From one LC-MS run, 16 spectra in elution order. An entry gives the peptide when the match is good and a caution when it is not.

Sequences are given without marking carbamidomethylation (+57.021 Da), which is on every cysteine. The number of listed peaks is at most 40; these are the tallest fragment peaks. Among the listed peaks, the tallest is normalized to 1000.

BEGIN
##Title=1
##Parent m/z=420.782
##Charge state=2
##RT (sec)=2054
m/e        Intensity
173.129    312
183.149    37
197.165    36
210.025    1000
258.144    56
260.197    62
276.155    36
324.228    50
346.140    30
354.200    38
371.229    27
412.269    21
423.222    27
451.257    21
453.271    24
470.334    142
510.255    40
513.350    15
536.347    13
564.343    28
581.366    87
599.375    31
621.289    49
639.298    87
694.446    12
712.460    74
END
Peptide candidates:
  KLEPLIK, probable, 90%
Modified residues: none
Chemical formula: C40H73N9O10
Calculated monoisotopic mass: 839.5480 Da
Peak labels: 260.197 (y2), 324.228 (internal-PLI), 354.200 (b3-NH3), 371.229 (b3), 412.269 (p-NH3++), 451.257 (b4-NH3), 453.271 (internal-LEPL), 470.334 (y4), 564.343 (b5-NH3), 581.366 (b5), 599.375 (y5), 694.446 (b6), 712.460 (y6)

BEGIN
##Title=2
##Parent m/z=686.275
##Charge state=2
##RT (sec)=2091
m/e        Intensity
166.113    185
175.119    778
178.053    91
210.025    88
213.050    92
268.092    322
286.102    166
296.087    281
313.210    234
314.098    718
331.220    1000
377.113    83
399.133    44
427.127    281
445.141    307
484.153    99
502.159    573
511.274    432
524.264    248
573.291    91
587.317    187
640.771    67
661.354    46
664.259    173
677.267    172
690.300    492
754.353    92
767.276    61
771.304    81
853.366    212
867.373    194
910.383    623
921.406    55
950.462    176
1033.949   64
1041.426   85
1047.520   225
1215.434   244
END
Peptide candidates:
  DN(-nh3)TMGYTCDRR, favoured, 70%
Peak labels: 175.119 (y1), 213.050 (b2), 286.102 (a3), 296.087 (b3-H2O), 313.210 (y2-H2O), 314.098 (b3), 331.220 (y2), 377.113 (internal-TCD), 427.127 (b4-H2O), 445.141 (b4), 484.153 (b5-H2O), 502.159 (b5), 677.267 (p-H2O++), 690.300 (y5-NH3), 853.366 (y6-NH3), 910.383 (y7-NH3), 1041.426 (y8-NH3)

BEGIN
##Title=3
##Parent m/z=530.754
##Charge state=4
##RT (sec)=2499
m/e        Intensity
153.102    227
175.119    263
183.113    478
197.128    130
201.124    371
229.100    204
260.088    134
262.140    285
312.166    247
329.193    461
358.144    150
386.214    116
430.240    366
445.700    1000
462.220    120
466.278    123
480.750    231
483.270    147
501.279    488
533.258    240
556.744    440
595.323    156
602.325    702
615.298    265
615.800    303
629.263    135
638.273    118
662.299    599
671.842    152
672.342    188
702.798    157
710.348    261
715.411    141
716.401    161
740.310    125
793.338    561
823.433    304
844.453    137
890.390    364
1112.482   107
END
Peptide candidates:
  HGKCEQISGDYELTATPGR isolated at M+1, secure, 99%
Modified residues: only the fixed ones
Chemical formula: C88H139N27O32S
Calculated monoisotopic mass: 2117.9800 Da
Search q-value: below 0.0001
Peak labels: 175.119 (y1), 260.088 (internal-SGD), 312.166 (y3-NH3), 329.193 (y3), 430.240 (y4), 483.270 (y5-H2O), 501.279 (y5), 556.744 (b10++), 602.325 (y6), 629.263 (b11-H2O++), 638.273 (b11++), 702.798 (b12++), 715.411 (y7), 740.310 (b6), 844.453 (y8), 890.390 (y16-NH3++), 1112.482 (b10)

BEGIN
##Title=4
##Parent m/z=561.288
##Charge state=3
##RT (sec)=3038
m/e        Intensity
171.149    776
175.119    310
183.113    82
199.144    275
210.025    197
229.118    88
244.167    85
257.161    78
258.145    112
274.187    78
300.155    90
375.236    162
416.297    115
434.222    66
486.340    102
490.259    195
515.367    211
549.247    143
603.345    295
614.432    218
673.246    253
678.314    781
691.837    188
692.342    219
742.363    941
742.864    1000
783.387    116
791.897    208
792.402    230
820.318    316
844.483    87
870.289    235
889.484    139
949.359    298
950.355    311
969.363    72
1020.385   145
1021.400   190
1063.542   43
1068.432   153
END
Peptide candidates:
  VVTAVEGDCDVVLRK with a sodium ion in place of a proton (+21.982 Da); the site is not settled, probable, 90%
Peak labels: 171.149 (a2), 199.144 (b2), 416.297 (y3), 515.367 (y4), 614.432 (y5), 691.837 (y12++), 692.342 (y12++ 13C), 742.363 (y13++), 742.864 (y13++ 13C), 783.387 (y14-NH3++), 791.897 (y14++), 792.402 (y14++ 13C), 889.484 (y7), 1068.432 (b10)

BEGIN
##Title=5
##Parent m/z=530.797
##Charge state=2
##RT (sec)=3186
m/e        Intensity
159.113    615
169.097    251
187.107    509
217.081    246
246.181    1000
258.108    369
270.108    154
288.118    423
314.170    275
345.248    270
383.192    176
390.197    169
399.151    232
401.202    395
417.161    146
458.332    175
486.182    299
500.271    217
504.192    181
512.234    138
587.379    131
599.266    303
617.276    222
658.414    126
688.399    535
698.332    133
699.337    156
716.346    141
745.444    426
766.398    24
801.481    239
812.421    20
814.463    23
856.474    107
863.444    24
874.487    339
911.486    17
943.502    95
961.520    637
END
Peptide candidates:
  VSESAELVKV, secure, 99%
Modified residues: none
Chemical formula: C46H81N11O17
Calculated monoisotopic mass: 1059.5812 Da
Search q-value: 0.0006
Peak labels: 159.113 (a2), 169.097 (b2-H2O), 187.107 (b2), 217.081 (internal-SE), 246.181 (y2), 270.108 (internal-ESA-H2O), 288.118 (internal-ESA), 314.170 (internal-AEL), 345.248 (y3), 401.202 (internal-SAEL), 417.161 (internal-ESAE), 458.332 (y4), 587.379 (y5), 658.414 (y6), 698.332 (b7-H2O), 716.346 (b7), 745.444 (y7), 856.474 (y8-H2O), 874.487 (y8), 943.502 (b9), 961.520 (y9)

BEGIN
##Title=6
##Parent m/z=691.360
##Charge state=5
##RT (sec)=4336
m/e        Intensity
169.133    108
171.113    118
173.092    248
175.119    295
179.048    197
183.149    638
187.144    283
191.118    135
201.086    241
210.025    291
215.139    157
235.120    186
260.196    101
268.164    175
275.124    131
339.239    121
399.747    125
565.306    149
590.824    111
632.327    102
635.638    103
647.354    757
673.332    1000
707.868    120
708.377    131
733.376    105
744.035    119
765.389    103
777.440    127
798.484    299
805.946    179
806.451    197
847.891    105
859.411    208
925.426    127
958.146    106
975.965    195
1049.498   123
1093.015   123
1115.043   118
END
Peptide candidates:
  LTPLGVASLHPHPEYKNPDNANYNHDIALIK isolated at M+1, uncertain, 50%
Peak labels: 187.144 (y3++), 215.139 (b2), 260.196 (y2), 1115.043 (y19++)

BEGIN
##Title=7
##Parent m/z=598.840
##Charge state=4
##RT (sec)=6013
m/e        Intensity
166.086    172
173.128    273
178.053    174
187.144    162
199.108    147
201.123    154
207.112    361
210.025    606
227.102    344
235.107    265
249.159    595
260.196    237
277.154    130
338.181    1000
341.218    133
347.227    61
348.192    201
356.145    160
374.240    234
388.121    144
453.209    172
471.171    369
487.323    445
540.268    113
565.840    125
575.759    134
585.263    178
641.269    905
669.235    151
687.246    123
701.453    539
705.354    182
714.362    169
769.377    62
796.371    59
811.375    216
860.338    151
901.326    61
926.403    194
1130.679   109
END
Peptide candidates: no confident match

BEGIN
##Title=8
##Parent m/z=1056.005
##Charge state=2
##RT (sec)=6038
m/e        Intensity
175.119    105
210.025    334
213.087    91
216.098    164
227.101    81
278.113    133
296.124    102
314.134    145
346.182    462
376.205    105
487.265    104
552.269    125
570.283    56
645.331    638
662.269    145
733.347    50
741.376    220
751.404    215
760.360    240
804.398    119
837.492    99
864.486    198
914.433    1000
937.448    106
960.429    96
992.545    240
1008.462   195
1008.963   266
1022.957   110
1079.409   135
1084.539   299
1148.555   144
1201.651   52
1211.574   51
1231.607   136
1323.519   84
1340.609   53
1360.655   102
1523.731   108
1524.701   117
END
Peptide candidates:
  ATQSSLYEFGIPGN(deam)AIDGNR, probable, 90%
Modified residues: deamidation on N14
Chemical formula: C91H139N25O33
Calculated monoisotopic mass: 2109.9967 Da
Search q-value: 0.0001
Peak labels: 175.119 (y1), 216.098 (internal-QS), 346.182 (y3), 570.283 (b6-H2O), 645.331 (y6), 733.347 (b7-H2O), 760.360 (y7), 914.433 (y9), 1084.539 (y11), 1231.607 (y12), 1360.655 (y13), 1523.731 (y14)

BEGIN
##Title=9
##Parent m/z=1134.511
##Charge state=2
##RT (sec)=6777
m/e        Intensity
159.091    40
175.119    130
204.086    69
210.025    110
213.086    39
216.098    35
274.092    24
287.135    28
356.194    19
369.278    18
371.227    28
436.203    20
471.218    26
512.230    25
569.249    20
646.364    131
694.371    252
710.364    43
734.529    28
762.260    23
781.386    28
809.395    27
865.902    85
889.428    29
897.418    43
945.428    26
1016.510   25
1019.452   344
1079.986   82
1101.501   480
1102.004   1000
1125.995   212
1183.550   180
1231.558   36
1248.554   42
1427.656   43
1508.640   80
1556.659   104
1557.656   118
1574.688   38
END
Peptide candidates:
  TGGAADRFGADSFGM(ox)DLGAFMR isolated at M+2, favoured, 80%
  TGGAADRFGADSFGMDLGAFM(ox)R isolated at M+2, outside chance, 10%
Peak labels, assuming the first: 175.119 (y1), 216.098 (b3), 287.135 (b4), 436.203 (y3-NH3), 694.371 (y6), 809.395 (y7), 897.418 (y16++), 1019.452 (b11), 1101.501 (p-CH4SO++), 1102.004 (p-CH4SO++ 13C), 1183.550 (y11-CH4SO), 1508.640 (b16-CH4SO)

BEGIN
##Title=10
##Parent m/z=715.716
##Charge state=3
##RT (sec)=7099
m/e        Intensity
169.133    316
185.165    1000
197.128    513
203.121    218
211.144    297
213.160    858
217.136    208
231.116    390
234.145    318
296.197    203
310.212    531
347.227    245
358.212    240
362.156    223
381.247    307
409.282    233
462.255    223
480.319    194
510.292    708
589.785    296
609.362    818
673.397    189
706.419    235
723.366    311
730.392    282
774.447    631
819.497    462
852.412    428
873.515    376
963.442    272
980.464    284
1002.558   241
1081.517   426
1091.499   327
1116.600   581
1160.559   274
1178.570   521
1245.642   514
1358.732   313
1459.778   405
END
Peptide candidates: unknown

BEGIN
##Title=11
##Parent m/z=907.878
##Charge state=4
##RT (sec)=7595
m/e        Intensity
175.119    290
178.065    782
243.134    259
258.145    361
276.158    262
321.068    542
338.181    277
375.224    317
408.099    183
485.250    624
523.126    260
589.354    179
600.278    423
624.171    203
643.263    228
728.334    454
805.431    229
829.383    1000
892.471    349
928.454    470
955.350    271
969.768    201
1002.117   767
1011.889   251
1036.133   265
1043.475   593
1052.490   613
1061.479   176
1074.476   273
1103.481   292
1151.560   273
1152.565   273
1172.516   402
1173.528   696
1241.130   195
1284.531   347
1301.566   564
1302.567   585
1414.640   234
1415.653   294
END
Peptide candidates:
  CCSDTPPEDCERDVADLFQSAVCSSETLVEK with an aluminium ion in place of three protons (+23.958 Da) (unlocalised), uncertain, 40%
Peak labels: 258.145 (y2-H2O), 276.158 (y2), 321.068 (b2), 375.224 (y3), 408.099 (b3), 523.126 (b4), 589.354 (y5), 624.171 (b5), 805.431 (y7), 892.471 (y8), 1036.133 (y27+++), 1052.490 (y9), 1061.479 (y19++), 1074.476 (y28+++), 1103.481 (y29+++), 1151.560 (y10), 1152.565 (y10 13C)

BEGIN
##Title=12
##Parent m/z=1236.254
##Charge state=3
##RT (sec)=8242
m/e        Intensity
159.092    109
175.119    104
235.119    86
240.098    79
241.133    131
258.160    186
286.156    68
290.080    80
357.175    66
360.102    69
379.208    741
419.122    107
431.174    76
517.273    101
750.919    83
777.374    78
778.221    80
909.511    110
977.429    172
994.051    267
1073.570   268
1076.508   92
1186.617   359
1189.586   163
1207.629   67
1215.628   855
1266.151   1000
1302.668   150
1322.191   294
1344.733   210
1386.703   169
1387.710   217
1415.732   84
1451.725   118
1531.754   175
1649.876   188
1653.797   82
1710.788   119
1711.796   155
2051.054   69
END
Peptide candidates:
  WVDDECEEITGPECPAGFIRPPLIMLSVDGFR isolated at M+1, probable, 90%
Modified residues: only the fixed ones
Chemical formula: C164H249N41O51S3
Calculated monoisotopic mass: 3704.7313 Da
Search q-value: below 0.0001
Peak labels: 159.092 (imm W), 175.119 (y1), 258.160 (a2), 286.156 (b2), 360.102 (internal-DDE), 379.208 (y3), 419.122 (internal-ECE), 750.919 (y13++), 909.511 (y16++), 1073.570 (y19++), 1186.617 (y21++), 1322.191 (y24++), 1344.733 (y12), 1386.703 (y25++), 1710.788 (y30++)

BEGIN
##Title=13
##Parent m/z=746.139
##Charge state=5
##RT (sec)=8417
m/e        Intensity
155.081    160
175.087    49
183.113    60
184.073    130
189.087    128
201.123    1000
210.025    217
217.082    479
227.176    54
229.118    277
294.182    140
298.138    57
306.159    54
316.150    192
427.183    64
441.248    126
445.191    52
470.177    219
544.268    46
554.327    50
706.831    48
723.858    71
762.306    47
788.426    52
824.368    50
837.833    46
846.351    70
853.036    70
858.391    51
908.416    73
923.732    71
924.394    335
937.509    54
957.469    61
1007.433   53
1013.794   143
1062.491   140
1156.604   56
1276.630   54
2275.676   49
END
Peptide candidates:
  DISEVFPGIPDHLDAAVVCPAPDCEEDSVIFFK, carrying a calcium ion in place of two protons (+37.947 Da) at an undetermined site, uncertain, 40%
Peak labels: 155.081 (internal-PG), 189.087 (internal-SE-CO), 201.123 (a2), 217.082 (internal-SE), 229.118 (b2), 294.182 (y2), 298.138 (b3-H2O), 316.150 (b3), 427.183 (b4-H2O), 441.248 (y3), 445.191 (b4), 544.268 (b5), 554.327 (y4), 858.391 (b16++), 923.732 (y24+++), 957.469 (b18++)

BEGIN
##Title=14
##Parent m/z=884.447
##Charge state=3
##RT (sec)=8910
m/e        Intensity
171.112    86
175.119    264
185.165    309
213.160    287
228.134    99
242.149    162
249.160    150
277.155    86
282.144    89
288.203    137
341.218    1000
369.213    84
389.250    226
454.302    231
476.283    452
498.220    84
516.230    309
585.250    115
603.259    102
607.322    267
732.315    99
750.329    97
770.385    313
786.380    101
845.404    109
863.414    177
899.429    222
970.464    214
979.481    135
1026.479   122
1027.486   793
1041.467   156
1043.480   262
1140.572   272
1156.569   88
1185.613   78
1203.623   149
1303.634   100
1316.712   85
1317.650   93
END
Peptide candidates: unidentified

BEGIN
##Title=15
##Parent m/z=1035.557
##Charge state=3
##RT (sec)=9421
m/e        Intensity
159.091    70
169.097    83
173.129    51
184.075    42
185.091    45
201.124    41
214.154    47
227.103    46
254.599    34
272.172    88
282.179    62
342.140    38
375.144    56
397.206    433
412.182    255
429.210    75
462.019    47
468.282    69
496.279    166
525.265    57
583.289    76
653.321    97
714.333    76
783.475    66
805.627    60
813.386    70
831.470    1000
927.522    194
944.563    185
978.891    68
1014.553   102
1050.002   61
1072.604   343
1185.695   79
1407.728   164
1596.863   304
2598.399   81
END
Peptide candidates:
  SIPAIDVPEIGWMVPANEIQIPTFTIPR, probable, 90%
Modified residues: none
Chemical formula: C144H226N34O40S
Calculated monoisotopic mass: 3103.6416 Da
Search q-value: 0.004
Peak labels: 159.091 (imm W), 169.097 (internal-PA), 173.129 (a2), 201.124 (b2), 227.103 (internal-PE), 272.172 (y2), 282.179 (internal-IPA), 397.206 (internal-PAID), 412.182 (internal-PANE), 525.265 (internal-PANEI), 583.289 (internal-PEIGW), 653.321 (internal-PANEIQ), 831.470 (y7), 927.522 (y8-NH3), 944.563 (y8), 1072.604 (y9), 1185.695 (y10), 1596.863 (y14)

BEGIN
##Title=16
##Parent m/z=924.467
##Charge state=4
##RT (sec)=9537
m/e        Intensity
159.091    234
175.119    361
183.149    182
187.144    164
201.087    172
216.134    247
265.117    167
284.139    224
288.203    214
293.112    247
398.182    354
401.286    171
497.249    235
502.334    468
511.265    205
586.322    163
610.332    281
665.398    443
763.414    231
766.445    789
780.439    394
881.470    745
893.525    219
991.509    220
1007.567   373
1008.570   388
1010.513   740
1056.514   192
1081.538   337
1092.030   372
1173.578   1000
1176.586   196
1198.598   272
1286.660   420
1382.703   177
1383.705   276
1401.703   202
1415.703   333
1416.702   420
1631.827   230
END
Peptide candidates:
  LPWNVGLLNYETIAEETVSKEIYEDTYTLLR with a sodium ion in place of a proton (+21.982 Da); the site is not settled, probable, 90%
Peak labels: 159.091 (imm W), 175.119 (y1), 183.149 (a2), 201.087 (internal-AE), 216.134 (internal-SK), 265.117 (internal-TY), 284.139 (internal-PW), 288.203 (y2), 293.112 (internal-YE), 398.182 (internal-PWN), 401.286 (y3), 497.249 (y8-NH3++), 502.334 (y4), 511.265 (b4), 610.332 (b5), 665.398 (y5), 763.414 (b7-NH3), 766.445 (y6), 780.439 (b7), 881.470 (y7), 893.525 (b8), 1007.567 (b9), 1008.570 (b9 13C), 1010.513 (y8), 1173.578 (y9), 1198.598 (y20++), 1286.660 (y10), 1382.703 (b12-H2O), 1383.705 (b12-H2O 13C), 1415.703 (y11), 1416.702 (y11 13C)

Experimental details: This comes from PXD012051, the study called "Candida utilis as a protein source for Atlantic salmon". The sample is from Salmo salar. Plasma diluted to 40 µg protein, in-solution trypsin digestion, ZipTip C18 cleanup; nanoLC on 50 cm Acclaim PepMap C18 coupled to Q Exactive, DDA top-10 HCD, label-free MS1 quantification with MaxQuant. Proteins were proteolysed with trypsin. Mass spectrometer used: Q Exactive.